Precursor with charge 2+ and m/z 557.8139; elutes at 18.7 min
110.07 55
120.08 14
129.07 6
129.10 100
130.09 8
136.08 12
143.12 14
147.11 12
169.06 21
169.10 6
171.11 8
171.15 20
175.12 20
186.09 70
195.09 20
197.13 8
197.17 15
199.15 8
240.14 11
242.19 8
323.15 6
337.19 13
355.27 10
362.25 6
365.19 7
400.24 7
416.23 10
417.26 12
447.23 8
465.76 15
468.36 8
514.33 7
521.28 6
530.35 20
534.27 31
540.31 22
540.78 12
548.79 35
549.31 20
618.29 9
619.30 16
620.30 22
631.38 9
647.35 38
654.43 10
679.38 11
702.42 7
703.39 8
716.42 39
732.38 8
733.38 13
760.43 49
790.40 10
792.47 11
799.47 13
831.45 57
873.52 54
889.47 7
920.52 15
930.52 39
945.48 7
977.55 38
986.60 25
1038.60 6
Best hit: HGQIVEYLR
Conf.: 90%
Mods: none | Formula: C50H79N15O14 | Monoisotopic mass: 1113.5931 Da | Error: +18.1 ppm | Bonds covered: 5 of 8 | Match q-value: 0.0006 | Protein: Phosphonate ABC transporter, periplasmic phosphonate-binding protein (DVU_0249, Q72FG5) | Position in protein: 74-82 | Stretches of unproven order: V5-L8
Fragment matches: 110.07 = imm(H) | 136.08 = imm(Y) | 175.12 = y1 | 195.09 = b2 | 323.15 = b3 | 679.38 = y5 | 792.47 = y6 | 920.52 = y7 | 977.55 = y8
Probable co-eluting peptide: VVASKFDTVDKPAAPAAATQLK [z=4] - 147.11 = y1 | 199.15 = b2 | 631.38 = y6 | 702.42 = y7 | 799.47 = y8 | 1038.60 = y11

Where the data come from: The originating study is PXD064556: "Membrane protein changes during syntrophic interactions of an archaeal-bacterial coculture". The study's record names Nitratidesulfovibrio vulgaris str. Hildenborough and Methanococcus maripaludis S2. The sample: material: whole cells; medium: CCMA medium, anaerobic, 37 °C; time: stationary phase. Enzymatic digestion was performed using trypsin. Instrument = Orbitrap Exploris 480; fragmentation = HCD.